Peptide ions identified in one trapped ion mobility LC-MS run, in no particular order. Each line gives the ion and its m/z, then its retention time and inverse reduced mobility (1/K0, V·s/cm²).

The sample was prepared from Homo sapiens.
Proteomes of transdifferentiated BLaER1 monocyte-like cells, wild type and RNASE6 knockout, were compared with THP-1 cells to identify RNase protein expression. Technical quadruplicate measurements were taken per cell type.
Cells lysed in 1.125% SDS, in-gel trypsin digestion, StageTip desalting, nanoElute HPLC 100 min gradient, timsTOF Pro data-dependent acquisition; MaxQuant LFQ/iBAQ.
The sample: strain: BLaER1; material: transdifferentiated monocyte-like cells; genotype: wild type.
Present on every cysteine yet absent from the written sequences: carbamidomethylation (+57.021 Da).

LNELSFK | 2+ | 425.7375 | 28.1 min | 0.788
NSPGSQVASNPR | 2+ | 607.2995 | 7.5 min | 0.921
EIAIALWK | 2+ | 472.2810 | 70.0 min | 0.806
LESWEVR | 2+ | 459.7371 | 29.8 min | 0.805
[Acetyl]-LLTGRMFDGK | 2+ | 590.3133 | 46.6 min | 0.906
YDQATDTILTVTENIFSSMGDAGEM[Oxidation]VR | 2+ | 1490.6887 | 95.3 min | 1.458
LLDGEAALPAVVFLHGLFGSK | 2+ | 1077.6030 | 95.1 min | 1.357
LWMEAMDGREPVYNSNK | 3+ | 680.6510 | 55.3 min | 0.846
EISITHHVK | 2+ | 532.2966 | 7.8 min | 0.875
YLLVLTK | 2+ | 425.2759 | 52.4 min | 0.787
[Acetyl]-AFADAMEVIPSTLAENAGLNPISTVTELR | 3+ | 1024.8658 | 95.2 min | 1.073
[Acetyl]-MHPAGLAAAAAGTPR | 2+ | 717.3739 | 46.6 min | 1.010
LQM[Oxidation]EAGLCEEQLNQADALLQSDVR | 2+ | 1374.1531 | 77.5 min | 1.374
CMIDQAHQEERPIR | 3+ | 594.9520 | 18.9 min | 0.856
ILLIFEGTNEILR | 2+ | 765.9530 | 86.8 min | 1.033
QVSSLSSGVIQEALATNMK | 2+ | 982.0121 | 76.4 min | 1.180
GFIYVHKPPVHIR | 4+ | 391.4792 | 32.1 min | 0.731
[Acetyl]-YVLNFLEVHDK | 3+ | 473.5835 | 65.3 min | 0.762
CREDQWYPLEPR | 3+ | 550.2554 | 47.9 min | 0.804
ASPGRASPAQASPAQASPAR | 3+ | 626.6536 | 16.6 min | 0.898
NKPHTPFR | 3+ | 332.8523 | 5.9 min | 0.699
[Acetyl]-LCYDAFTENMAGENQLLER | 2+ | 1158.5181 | 84.1 min | 1.228
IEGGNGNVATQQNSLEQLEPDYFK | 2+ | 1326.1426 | 72.8 min | 1.326
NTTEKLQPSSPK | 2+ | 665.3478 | 13.7 min | 0.959
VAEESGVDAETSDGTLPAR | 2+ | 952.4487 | 32.3 min | 1.094
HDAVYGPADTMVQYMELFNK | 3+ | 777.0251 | 87.4 min | 0.906
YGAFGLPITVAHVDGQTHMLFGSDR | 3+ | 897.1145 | 81.1 min | 1.091
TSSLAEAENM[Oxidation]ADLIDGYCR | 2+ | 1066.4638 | 66.5 min | 1.184
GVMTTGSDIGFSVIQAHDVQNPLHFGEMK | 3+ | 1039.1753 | 80.7 min | 1.102
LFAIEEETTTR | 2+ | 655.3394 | 48.1 min | 0.937
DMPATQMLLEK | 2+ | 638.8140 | 61.8 min | 0.937
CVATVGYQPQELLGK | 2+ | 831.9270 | 62.0 min | 1.056
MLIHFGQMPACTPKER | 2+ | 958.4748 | 63.9 min | 1.194
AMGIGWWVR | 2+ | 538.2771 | 74.7 min | 0.877
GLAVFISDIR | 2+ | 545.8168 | 73.5 min | 0.895
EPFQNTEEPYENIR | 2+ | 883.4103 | 48.1 min | 1.130
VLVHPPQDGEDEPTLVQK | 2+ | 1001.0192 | 42.6 min | 1.157
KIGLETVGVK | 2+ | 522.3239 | 28.9 min | 0.894
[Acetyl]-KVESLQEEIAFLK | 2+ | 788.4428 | 74.8 min | 1.060
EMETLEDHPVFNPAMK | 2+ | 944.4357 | 56.2 min | 1.119
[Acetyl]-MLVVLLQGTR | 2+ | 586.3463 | 92.9 min | 0.918
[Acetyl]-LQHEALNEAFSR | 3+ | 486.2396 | 28.3 min | 0.765
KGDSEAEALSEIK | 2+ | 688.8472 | 27.9 min | 0.975
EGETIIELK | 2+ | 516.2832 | 44.6 min | 0.845
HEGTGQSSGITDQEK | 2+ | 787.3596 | 6.6 min | 1.011